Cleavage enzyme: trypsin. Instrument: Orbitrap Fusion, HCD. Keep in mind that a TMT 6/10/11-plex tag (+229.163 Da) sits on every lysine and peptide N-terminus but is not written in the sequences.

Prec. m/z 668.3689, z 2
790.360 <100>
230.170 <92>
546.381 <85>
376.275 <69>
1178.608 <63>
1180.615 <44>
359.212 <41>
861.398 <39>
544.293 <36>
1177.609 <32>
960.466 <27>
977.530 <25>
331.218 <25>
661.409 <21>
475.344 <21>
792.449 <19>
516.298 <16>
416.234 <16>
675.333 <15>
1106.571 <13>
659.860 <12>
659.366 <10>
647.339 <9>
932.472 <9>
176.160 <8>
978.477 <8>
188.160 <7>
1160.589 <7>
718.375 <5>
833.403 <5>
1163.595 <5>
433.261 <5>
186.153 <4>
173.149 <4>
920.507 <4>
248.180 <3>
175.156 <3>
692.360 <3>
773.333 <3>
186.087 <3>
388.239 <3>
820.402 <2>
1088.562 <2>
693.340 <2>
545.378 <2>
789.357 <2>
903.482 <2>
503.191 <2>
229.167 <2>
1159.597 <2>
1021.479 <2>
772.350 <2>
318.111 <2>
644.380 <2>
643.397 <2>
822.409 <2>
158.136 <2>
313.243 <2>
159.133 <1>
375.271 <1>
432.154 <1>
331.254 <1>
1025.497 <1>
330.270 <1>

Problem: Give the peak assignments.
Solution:
int(GQ): 186.087
cleaved tag: 230.170
int(MDA): 318.111
a1: 331.218
b1: 359.212
y1: 376.275
a2: 388.239
b2: 416.234
int(GQMD): 432.154
y2: 475.344
a3: 516.298
b3: 544.293
y3: 546.381
y4-H2O: 643.397
y4-NH3: 644.380
a4: 647.339
p-H2O++: 659.366
p-NH3++: 659.860
y4: 661.409
b4: 675.333
b5-H2O: 772.350
b5-NH3: 773.333
b5: 790.360
y5: 792.449
a6: 833.403
b6: 861.398
y6-NH3: 903.482
y6: 920.507
a7: 932.472
b7: 960.466
y7: 977.530

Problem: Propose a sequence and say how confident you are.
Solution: EGQMDAVK, probability 0.99